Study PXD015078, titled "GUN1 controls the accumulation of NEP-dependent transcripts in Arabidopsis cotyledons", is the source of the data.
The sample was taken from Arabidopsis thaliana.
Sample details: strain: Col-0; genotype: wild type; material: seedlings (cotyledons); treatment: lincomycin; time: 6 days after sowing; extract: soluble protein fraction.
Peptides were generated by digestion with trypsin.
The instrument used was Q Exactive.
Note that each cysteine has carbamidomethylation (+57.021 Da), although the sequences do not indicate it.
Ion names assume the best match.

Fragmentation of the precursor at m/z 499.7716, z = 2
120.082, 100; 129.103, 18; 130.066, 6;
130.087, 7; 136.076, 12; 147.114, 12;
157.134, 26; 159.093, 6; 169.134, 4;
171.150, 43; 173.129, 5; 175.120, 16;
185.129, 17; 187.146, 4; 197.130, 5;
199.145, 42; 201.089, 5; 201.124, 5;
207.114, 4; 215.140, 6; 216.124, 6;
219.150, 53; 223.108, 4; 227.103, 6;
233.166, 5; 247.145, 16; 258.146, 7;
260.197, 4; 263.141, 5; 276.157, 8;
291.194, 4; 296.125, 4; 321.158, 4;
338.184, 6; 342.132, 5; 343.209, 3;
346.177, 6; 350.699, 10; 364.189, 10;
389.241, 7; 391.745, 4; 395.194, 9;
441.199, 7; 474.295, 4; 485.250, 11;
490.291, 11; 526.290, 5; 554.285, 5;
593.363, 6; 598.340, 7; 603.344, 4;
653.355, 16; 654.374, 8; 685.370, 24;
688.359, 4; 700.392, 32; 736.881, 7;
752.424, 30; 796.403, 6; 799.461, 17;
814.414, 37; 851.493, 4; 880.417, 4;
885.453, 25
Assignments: y(1) at 175.120, y(2) at 338.184, y(3) at 485.250, y(4) at 598.340, y(5) at 685.370, y(6) at 814.414, y(7) at 885.453, b(2) at 185.129, y(2)-NH3 at 321.158, y(6)-H2O at 796.403, a(2) at 157.134, imm(F) at 120.082, imm(Y) at 136.076
Proposed sequence: LAESLFYR
P(correct): 99%
Modified residues: none
Formula: C47H71N11O13
Monoisotopic mass: 997.5233 Da
Measured neutral mass: 997.529 Da
Order taken from the database: none